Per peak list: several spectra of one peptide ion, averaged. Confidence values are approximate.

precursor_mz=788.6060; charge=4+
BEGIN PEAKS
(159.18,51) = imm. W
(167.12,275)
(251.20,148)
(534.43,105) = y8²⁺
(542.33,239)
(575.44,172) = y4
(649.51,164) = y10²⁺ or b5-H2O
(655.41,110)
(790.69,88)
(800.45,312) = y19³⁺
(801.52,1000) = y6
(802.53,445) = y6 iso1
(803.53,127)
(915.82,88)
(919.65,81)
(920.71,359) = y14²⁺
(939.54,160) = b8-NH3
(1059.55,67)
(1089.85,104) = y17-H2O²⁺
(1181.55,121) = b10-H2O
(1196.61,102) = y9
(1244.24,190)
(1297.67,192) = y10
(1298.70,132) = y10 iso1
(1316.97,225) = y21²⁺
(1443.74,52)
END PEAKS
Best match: QM[+15.9949]LMFSSDQDLHEYITEEHPEWELK [tentative, 45%]; alternatively QMLM[+15.9949]FSSDQDLHEYITEEHPEWELK [tentative, 45%]
Same sequence; the site is what is uncertain.

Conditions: The sample was prepared from Zea mays. The fragments were produced by HCD. Expect fragment mass errors of up to 0.5 m/z.